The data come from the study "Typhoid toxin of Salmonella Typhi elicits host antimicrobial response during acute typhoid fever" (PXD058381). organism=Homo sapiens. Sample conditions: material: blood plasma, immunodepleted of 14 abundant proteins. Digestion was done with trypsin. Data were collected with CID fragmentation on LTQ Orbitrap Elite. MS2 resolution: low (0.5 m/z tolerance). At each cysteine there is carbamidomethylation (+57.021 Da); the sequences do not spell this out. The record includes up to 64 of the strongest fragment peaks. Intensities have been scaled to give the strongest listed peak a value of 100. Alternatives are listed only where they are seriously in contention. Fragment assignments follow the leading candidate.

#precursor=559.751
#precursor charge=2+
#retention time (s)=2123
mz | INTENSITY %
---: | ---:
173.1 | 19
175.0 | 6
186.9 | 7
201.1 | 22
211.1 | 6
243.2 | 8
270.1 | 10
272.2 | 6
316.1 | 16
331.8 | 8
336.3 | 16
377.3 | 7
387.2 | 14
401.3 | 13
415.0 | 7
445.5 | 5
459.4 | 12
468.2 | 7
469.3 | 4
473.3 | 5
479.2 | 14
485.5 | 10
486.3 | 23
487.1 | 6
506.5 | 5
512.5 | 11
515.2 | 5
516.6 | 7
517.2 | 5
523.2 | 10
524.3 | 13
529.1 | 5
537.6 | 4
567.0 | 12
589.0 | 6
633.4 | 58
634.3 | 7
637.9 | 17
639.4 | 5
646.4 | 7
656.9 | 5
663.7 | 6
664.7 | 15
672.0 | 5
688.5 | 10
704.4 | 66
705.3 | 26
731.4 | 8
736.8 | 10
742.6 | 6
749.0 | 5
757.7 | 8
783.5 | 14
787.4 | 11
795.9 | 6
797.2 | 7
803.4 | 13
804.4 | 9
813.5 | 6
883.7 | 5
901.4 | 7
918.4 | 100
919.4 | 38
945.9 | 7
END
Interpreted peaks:
ion	m/z
y3 +PGY	336.3
y4 +H	473.3
y5 +C	633.4
y6 +A	704.4
y7 +V	803.4
y8 +D	918.4
b2 +SI	201.1
b3 +D	316.1
b5 +VA	486.3
b6 +C	646.4
b7 +H	783.5
b5-H2O	468.2
a2	173.1
a4	387.2
b5 13C	487.1
y5 13C	634.3
y6 13C	705.3
y8 13C	919.4
ID: SIDVACHPGY (0.99)
Mods: only the fixed ones | Chemical formula: C48H71N13O16S | Monoisotopic mass: 1117.4862 Da | Explained intensity: 56% | Cleavages seen: 6 of 9 | Taxon: Homo sapiens | Termini: one end was not made by the enzyme | Residues the ladder does not order: S1-I2, P8-Y10